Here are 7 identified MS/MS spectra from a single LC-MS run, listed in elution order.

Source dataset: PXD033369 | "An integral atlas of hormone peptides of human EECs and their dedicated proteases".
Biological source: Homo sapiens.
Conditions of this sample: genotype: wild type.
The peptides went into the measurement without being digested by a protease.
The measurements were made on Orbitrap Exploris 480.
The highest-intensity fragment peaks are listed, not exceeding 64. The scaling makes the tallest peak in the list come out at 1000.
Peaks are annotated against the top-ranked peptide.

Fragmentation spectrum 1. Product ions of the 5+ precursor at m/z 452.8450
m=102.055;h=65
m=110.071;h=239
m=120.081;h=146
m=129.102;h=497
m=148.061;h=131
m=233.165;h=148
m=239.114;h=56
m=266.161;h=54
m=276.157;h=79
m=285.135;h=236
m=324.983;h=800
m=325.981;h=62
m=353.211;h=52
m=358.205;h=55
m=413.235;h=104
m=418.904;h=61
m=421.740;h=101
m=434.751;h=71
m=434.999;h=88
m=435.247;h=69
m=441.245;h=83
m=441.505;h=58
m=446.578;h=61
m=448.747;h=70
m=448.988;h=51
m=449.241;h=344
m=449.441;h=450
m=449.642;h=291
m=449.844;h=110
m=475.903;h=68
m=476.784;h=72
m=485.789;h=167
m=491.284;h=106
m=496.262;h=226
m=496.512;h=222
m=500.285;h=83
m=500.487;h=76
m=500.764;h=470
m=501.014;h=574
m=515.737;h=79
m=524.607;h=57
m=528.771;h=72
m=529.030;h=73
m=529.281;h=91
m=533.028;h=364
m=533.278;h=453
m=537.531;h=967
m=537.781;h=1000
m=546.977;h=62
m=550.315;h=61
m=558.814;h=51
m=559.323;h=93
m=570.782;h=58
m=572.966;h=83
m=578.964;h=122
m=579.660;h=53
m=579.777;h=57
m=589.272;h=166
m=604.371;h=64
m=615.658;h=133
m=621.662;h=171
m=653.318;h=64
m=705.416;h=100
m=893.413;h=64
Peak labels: [(148.061, "y(1)"), (276.157, "y(2)"), (491.284, "y(4)"), (604.371, "y(5)"), (705.416, "y(6)"), (353.211, "y(6)++"), (421.740, "y(7)++"), (485.789, "y(8)++"), (524.607, "y(14)+++"), (578.964, "y(15)+++"), (621.662, "y(16)+++"), (476.784, "y(8)-H2O++"), (233.165, "a(2)"), (449.241, "prec-H2O^5"), (449.441, "prec-NH3^5"), (102.055, "imm(E)"), (110.071, "imm(H)"), (120.081, "imm(F)"), (449.642, "prec-NH3^5 M+1"), (449.844, "prec-NH3^5 M+2")]
What it could be:
1. IFHKYSGREGDKHTLSKKE, 98%
Species: Homo sapiens

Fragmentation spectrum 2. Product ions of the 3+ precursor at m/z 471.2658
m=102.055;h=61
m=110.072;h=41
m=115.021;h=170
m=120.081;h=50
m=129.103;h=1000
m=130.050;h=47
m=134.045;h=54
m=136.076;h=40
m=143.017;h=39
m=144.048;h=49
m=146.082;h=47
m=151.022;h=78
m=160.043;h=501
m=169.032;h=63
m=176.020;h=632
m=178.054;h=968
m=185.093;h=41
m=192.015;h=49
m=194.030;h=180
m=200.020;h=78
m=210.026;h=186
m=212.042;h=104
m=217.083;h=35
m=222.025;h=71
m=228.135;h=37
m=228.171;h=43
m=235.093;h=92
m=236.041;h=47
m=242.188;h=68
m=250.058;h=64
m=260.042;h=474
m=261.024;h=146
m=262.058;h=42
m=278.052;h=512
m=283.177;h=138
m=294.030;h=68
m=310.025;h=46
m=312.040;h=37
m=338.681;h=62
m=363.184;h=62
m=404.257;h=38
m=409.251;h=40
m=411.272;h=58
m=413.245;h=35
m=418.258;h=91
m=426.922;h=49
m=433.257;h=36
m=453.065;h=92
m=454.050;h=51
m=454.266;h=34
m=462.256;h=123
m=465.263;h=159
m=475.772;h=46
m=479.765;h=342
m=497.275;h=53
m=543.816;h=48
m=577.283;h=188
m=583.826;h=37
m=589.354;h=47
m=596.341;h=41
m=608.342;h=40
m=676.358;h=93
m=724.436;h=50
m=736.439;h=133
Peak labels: [(134.045, "y(1)"), (235.093, "y(2)"), (363.184, "y(3)"), (462.256, "y(4)"), (577.283, "y(5)"), (676.358, "y(6)"), (338.681, "y(6)++"), (479.765, "y(9)++"), (543.816, "y(10)++"), (454.266, "b(4)"), (608.342, "b(6)"), (736.439, "b(7)"), (418.258, "b(8)++"), (475.772, "b(9)++"), (589.354, "b(11)++"), (217.083, "y(2)-H2O"), (409.251, "b(8)-H2O++"), (185.093, "a(2)"), (465.263, "prec-H2O+++"), (283.177, "internal KPG"), (411.272, "internal KPGK"), (497.275, "internal PGKVD"), (596.341, "internal PGKVDV")]
What it could be:
1. (pyro)-QTLKPGKVDVKTD, 99%
Species: Homo sapiens

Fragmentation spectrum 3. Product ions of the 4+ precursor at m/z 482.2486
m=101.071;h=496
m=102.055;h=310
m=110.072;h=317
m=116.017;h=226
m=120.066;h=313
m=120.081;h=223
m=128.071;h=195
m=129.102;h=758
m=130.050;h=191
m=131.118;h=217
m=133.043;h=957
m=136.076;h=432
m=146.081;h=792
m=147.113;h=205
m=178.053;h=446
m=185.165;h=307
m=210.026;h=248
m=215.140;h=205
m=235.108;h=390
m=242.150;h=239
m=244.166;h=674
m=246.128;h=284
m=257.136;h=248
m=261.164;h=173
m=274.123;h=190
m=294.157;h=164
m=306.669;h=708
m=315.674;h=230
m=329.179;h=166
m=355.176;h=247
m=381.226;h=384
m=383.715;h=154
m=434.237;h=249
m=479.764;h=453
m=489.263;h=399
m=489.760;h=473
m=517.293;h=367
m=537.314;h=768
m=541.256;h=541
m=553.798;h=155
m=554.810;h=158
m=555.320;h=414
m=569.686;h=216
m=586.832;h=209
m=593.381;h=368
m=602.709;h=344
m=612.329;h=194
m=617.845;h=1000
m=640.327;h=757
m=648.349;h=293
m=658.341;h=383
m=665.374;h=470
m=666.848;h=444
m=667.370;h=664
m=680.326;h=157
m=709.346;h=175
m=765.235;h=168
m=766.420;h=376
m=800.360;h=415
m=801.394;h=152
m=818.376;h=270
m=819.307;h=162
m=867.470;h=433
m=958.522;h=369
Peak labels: [(147.113, "y(1)"), (244.166, "y(2)"), (381.226, "y(3)"), (537.314, "y(5)"), (665.374, "y(6)"), (766.420, "y(7)"), (383.715, "y(7)++"), (867.470, "y(8)"), (434.237, "y(8)++"), (554.810, "y(10)++"), (658.341, "b(5)"), (129.102, "y(1)-H2O"), (648.349, "y(6)-NH3"), (489.263, "y(9)-H2O++"), (489.760, "y(9)-NH3++"), (541.256, "b(4)-H2O"), (640.327, "b(5)-H2O"), (800.360, "b(6)-H2O"), (102.055, "a(1)"), (215.140, "a(2)"), (294.157, "internal GVH"), (101.071, "imm(Q)"), (110.072, "imm(H)"), (133.043, "imm(C(cam))")]
What it could be:
1. ELRC(cam)VC(cam)LQTTQGVHPK, 99%
Species: Homo sapiens

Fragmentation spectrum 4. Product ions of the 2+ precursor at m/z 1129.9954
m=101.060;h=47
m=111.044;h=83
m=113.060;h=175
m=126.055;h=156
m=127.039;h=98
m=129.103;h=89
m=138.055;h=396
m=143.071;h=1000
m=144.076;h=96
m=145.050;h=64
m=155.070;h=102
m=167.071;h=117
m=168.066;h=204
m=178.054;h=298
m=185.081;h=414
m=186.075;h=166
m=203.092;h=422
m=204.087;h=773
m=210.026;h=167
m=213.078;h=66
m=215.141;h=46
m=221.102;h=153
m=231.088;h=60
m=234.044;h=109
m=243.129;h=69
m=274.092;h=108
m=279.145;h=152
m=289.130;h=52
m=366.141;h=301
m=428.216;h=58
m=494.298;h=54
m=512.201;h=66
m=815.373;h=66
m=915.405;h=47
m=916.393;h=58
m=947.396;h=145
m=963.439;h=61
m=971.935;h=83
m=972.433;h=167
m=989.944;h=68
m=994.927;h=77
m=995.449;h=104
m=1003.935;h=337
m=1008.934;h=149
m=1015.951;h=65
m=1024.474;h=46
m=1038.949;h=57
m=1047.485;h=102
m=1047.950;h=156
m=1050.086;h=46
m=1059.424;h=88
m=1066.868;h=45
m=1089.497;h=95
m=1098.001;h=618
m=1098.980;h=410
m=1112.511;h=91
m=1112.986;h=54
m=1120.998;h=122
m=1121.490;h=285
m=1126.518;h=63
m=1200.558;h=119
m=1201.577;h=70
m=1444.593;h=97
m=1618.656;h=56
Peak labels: [(494.298, "y(4)"), (1200.558, "y(10)"), (916.393, "y(15)++"), (1008.934, "y(17)++"), (428.216, "b(4)"), (1059.424, "b(9)"), (1444.593, "b(12)"), (1618.656, "b(14)"), (947.396, "b(16)++"), (1003.935, "b(17)++"), (994.927, "b(17)-H2O++"), (1038.949, "b(18)-NH3++"), (215.141, "a(2)"), (1098.001, "prec-CH4SO++"), (1120.998, "prec-H2O++"), (1121.490, "prec-NH3++")]
What it could be:
1. LEGQEEEEDNRDSSM(ox)KLSF, 90%
Species: Homo sapiens

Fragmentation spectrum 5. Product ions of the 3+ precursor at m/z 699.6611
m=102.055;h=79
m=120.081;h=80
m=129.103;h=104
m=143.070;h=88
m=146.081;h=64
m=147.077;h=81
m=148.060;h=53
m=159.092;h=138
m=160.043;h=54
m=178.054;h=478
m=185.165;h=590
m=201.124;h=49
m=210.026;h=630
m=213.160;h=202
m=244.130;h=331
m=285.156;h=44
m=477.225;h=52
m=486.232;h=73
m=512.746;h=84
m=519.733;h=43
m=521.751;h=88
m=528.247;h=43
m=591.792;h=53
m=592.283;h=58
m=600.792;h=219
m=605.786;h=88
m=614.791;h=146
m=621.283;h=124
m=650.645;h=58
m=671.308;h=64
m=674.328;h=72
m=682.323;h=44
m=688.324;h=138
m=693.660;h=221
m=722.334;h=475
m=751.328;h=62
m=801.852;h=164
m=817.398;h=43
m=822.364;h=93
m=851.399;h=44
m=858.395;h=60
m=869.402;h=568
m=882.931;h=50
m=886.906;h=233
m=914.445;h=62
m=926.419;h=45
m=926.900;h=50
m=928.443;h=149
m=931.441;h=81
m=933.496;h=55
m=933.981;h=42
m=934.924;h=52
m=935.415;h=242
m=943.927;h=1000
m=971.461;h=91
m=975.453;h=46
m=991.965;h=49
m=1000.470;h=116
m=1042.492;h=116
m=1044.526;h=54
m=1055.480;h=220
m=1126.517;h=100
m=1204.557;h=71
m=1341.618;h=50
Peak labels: [(148.060, "y(1)"), (621.283, "y(5)"), (722.334, "y(6)"), (869.402, "y(7)"), (1055.480, "y(8)"), (1126.517, "y(9)"), (528.247, "b(4)"), (971.461, "b(8)"), (486.232, "b(8)++"), (1042.492, "b(9)"), (521.751, "b(9)++"), (614.791, "b(10)++"), (688.324, "b(11)++"), (975.453, "b(16)++"), (851.399, "y(7)-H2O"), (519.733, "y(8)-NH3++"), (477.225, "b(8)-H2O++"), (512.746, "b(9)-H2O++"), (605.786, "b(10)-H2O++"), (102.055, "a(1)"), (693.660, "prec-H2O+++"), (120.081, "imm(F)"), (159.092, "imm(W)")]
What it could be:
1. EQNRKDAEAWFTSRTEE, 90%
Species: Homo sapiens
Another precursor seems to contribute: VINGITC(cam)HC(cam)INGRLSC(cam)PQ, 3+, precursor 700.34. Ions: y(1) 147.077, b(2) 213.160, y(2) 244.130, y(7) 817.398, y(8) 931.441, y(9) 1044.526, y(10) 1204.557, y(11) 1341.618

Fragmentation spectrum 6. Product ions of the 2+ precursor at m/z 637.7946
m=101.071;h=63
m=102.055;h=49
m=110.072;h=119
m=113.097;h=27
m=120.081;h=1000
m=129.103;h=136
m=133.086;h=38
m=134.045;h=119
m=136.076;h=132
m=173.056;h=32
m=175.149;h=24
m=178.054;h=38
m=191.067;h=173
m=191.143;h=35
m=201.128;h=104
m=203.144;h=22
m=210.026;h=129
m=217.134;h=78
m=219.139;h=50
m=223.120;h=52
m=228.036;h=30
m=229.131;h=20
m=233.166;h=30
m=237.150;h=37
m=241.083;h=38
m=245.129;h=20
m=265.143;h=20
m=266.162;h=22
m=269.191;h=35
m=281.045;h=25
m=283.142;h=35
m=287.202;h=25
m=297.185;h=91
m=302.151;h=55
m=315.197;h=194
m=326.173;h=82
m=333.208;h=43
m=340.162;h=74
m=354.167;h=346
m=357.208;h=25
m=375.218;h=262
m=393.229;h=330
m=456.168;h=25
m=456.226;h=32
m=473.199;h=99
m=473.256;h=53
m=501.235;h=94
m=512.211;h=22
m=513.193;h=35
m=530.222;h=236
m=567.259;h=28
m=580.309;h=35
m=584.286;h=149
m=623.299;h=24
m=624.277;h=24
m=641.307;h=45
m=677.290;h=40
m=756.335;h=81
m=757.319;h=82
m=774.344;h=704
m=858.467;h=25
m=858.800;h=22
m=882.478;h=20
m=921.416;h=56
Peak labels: [(134.045, "y(1)"), (191.067, "y(2)"), (473.199, "y(5)"), (530.222, "y(6)"), (677.290, "y(7)"), (774.344, "y(8)"), (921.416, "y(9)"), (241.083, "b(2)"), (354.167, "b(3)"), (501.235, "b(4)"), (173.056, "y(2)-H2O"), (512.211, "y(6)-H2O"), (513.193, "y(6)-NH3"), (756.335, "y(8)-H2O"), (757.319, "y(8)-NH3"), (326.173, "a(3)"), (217.134, "internal FP-CO"), (245.129, "internal FP"), (283.142, "internal PGQ"), (302.151, "internal PFG"), (340.162, "internal GPGQ"), (456.226, "internal PFGPG"), (584.286, "internal PFGPGQ"), (101.071, "imm(Q)"), (102.055, "imm(E)"), (120.081, "imm(F)")]
What it could be:
1. (pyro)-QELFPFGPGQGD, 90%
Species: Homo sapiens

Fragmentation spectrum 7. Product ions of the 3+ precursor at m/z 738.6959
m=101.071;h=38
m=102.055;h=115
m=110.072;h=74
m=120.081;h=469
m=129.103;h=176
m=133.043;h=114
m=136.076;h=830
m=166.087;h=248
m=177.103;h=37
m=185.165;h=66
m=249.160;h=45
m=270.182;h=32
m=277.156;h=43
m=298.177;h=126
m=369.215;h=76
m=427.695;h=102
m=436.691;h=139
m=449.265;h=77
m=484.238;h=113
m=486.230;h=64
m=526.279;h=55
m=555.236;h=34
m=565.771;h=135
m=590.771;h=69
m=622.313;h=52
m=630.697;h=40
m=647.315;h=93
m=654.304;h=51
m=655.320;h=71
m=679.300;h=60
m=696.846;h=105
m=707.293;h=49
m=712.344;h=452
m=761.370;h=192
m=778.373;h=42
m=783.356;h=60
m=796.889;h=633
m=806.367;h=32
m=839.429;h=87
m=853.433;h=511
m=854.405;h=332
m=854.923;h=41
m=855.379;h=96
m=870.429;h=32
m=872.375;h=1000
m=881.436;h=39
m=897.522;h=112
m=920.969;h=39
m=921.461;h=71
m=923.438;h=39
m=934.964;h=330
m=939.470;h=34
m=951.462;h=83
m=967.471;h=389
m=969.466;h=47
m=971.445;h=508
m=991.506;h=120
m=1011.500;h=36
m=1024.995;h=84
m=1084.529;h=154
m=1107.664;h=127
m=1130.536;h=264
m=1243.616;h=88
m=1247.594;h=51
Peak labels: [(166.087, "y(1)"), (526.279, "y(4)"), (655.320, "y(5)"), (712.344, "y(6)"), (872.375, "y(7)"), (436.691, "y(7)++"), (971.445, "y(8)"), (486.230, "y(8)++"), (1084.529, "y(9)"), (1247.594, "y(10)"), (555.236, "b(5)"), (654.304, "b(6)"), (783.356, "b(7)"), (427.695, "b(8)++"), (967.471, "b(9)"), (484.238, "b(9)++"), (1130.536, "b(10)"), (565.771, "b(10)++"), (1243.616, "b(11)"), (622.313, "b(11)++"), (951.462, "b(17)++"), (1024.995, "b(18)++"), (133.043, "a(1)"), (939.470, "a(9)"), (249.160, "internal LY-CO"), (277.156, "internal LY"), (102.055, "imm(E)"), (110.072, "imm(H)"), (120.081, "imm(F)"), (136.076, "imm(Y)")]
What it could be:
1. C(cam)GSHLVEALYLVC(cam)GERGFF, 90%